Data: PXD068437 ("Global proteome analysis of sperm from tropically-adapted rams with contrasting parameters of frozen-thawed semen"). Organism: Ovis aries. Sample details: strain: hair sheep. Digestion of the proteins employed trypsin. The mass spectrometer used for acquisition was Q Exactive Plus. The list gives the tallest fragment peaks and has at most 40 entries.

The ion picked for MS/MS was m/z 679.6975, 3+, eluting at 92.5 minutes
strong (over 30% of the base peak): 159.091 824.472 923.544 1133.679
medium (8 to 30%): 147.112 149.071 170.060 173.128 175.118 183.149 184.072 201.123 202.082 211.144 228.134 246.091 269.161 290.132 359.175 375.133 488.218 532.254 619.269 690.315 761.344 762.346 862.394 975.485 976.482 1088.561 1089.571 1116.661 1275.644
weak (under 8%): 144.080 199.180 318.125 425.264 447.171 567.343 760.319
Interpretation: WMEMNLVPLVGTQIHLR (prob. 0.90)
PTMs: none
Chemical formula: C92H149N25O23S2
Explained intensity: 61%
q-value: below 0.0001
Observed mass: 2036.071 Da
Order not shown by the fragments: W1-M2, M4-V7, P8-L9, G11-I14, H15-L16
Peak labels:
| m/z | ion |
|---|---|
| 159.091 | W immonium |
| 175.118 | y1 |
| 183.149 | internal PL-CO |
| 211.144 | internal PL |
| 228.134 | internal NL |
| 246.091 | internal MN |
| 290.132 | a2 |
| 318.125 | b2 |
| 359.175 | internal MNL |
| 375.133 | internal EMN |
| 425.264 | y3 |
| 447.171 | b3 |
| 488.218 | internal EMNL |
| 567.343 | y10(2+) |
| 824.472 | y7 |
| 923.544 | y8 |
| 1116.661 | y10-NH3 |
| 1133.679 | y10 |